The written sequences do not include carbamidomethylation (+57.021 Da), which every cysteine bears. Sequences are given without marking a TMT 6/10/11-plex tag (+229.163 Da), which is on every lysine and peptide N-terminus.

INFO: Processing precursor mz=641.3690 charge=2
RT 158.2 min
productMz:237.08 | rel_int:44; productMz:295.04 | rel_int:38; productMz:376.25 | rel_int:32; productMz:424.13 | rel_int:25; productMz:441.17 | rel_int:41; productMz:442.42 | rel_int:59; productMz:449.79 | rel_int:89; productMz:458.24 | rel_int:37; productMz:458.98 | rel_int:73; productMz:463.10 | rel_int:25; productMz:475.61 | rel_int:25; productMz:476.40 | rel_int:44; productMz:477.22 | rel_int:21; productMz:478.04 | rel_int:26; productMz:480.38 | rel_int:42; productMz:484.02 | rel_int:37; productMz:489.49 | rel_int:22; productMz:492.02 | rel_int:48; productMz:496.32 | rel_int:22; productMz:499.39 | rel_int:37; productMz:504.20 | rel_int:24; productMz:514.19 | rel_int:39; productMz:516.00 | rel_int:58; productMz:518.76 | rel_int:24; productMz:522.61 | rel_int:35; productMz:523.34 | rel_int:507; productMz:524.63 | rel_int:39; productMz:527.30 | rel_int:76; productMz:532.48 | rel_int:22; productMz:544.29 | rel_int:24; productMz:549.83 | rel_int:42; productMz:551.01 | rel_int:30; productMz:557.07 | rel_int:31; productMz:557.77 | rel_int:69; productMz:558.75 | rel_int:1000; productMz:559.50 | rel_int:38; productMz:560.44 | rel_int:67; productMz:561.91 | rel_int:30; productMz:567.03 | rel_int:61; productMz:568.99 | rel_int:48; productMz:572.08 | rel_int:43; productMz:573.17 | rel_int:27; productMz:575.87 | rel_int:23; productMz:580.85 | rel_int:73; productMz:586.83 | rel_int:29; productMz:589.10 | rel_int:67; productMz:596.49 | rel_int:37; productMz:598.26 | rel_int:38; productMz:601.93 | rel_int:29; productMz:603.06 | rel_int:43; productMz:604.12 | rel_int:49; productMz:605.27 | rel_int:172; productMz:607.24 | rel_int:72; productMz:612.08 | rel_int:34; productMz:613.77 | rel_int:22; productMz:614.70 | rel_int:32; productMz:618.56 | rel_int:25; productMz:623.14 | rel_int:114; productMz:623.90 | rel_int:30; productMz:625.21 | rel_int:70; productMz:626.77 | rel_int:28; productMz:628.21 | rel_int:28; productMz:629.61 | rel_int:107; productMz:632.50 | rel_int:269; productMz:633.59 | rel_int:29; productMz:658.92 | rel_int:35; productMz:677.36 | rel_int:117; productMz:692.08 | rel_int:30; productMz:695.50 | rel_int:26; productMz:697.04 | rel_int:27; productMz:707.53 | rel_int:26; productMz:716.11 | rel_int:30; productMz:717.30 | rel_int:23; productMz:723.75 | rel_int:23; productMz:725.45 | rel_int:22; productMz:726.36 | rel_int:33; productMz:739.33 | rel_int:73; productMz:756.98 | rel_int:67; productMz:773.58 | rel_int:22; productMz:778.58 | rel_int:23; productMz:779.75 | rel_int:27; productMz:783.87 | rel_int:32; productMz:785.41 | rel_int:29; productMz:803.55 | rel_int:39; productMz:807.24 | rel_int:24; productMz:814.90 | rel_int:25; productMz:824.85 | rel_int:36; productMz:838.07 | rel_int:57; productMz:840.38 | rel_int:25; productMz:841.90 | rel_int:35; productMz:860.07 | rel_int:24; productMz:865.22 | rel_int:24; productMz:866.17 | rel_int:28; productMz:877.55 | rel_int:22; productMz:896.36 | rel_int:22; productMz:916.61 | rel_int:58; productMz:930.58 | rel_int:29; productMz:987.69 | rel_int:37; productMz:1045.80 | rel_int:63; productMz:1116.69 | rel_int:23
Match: VLYPTLEAF 80%
Precursor neutral mass: 1280.723 Da
Fragment ions: y2 = 237.08, y6 = 677.36, y7 = 840.38, b2 = 442.42, b3 = 605.27, b5 = 803.55, b6 = 916.61, b8 = 1116.69, p-H2O++ = 632.50

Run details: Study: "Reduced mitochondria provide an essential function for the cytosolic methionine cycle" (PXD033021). The biological source of the sample is Paratrimastix pyriformis. Conditions of this sample: material: cells; tmt channels: differential centrifugation subcellular fractions (LOPIT). Protease used: trypsin. Setup: Orbitrap Fusion, CID. Low-resolution MS/MS; allow 0.5 m/z on fragment masses.